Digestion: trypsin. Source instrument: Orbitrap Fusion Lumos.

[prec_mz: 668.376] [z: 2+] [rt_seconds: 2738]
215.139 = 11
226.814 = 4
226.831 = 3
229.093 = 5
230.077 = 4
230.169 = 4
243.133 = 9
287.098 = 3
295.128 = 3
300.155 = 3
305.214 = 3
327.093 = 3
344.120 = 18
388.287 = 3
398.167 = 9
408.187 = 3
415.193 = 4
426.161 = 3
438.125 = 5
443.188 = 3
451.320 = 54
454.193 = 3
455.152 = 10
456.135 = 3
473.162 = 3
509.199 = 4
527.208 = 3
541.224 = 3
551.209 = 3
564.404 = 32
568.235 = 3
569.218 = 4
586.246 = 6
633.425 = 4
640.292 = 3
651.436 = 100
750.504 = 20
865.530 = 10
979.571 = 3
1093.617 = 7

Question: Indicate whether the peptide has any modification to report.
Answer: Yes, a TMTpro tag on K10.

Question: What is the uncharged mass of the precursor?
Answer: From (m/z − 1.00728) × 2 we get 1334.737 Da.

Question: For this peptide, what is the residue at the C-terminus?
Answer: That is lysine (K).

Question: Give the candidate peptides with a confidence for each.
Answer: LEGGNDVSLK[+304.2071]
Conf.: 0.99

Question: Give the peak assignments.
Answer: 215.139 is a2, 229.093 is int GGN, 230.077 is int ND, 243.133 is b2, 287.098 is int GND, 300.155 is b3, 305.214 is tag ion, 344.120 is int GGND, 451.320 is y1, 454.193 is b5-NH3, 564.404 is y2, 568.235 is b6-H2O, 569.218 is b6-NH3, 586.246 is b6, 633.425 is y3-H2O, 651.436 is y3, 750.504 is y4, 865.530 is y5, 979.571 is y6, 1093.617 is y8